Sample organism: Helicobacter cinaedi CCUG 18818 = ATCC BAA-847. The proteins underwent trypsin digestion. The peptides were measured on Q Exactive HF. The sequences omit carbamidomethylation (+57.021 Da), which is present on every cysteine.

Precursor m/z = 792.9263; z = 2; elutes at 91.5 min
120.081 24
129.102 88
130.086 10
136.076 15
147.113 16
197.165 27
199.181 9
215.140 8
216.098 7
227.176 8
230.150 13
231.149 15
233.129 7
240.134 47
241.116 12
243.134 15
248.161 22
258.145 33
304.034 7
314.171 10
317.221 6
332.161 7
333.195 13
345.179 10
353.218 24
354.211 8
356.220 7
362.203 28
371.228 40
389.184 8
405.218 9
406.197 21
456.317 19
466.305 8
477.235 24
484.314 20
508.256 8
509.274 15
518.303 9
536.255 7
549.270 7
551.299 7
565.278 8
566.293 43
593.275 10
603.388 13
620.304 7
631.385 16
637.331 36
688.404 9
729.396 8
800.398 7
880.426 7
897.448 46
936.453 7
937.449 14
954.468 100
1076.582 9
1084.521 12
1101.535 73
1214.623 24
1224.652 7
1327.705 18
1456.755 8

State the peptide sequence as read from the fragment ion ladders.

The 2+ precursor ion, m/z 792.9263, has neutral mass 1583.838 Da.

Reading the y ions from the C-terminus, with water plus a proton (19.018) as the start:
y1 147.113: +128.095 = K
y2 248.161: +101.048 = T
y3 362.203: +114.042 = N
y4 509.274: +147.071 = F
y5 566.293: +57.019 = G
y6 637.331: +71.038 = A
y7 800.398: +163.067 = Y
y8 897.448: +97.050 = P
y9 954.468: +57.020 = G
y10 1101.535: +147.067 = F
y11 1214.623: +113.088 = L/I
y12 1327.705: +113.082 = L/I
y13 1456.755: +129.050 = E
Going from the last y ion to the whole peptide (MH+): 128.09 = K

For the b series, read from the N-terminus and start from a proton (1.007):
b2 258.145: +257.138 = tentatively E + K, or R + T, order unknown
b3 371.228: +113.083 = L/I
b4 484.314: +113.086 = L/I
b5 631.385: +147.071 = F
b6 688.404: +57.019 = G
b? 1076.582: +388.178 = unidentified residues

This spectrum was matched to KELLFGPYAGFNTK, which has a computed mass of 1583.835 Da. Telling L from I takes more than these masses.

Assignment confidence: 99%
Fragment assignments:
120.081 immonium F
129.102 y1-H2O
130.086 y1-NH3
136.076 immonium Y
147.113 y1
199.181 internal LL-CO
215.140 internal EL-CO
216.098 internal NT
227.176 internal LL
230.150 a2
240.134 b2-H2O
241.116 b2-NH3
243.134 internal EL
248.161 y2
258.145 b2
332.161 internal PYA
345.179 y3-NH3
353.218 b3-H2O
356.220 internal ELL
362.203 y3
371.228 b3
389.184 internal GPYA
456.317 a4
466.305 b4-H2O
484.314 b4
509.274 y4
536.255 internal PYAGF
549.270 y5-NH3
566.293 y5
603.388 a5
620.304 y6-NH3
631.385 b5
637.331 y6
688.404 b6
800.398 y7
880.426 y8-NH3
897.448 y8
936.453 y9-H2O
937.449 y9-NH3
954.468 y9
1076.582 b10
1101.535 y10
1214.623 y11
1327.705 y12
1456.755 y13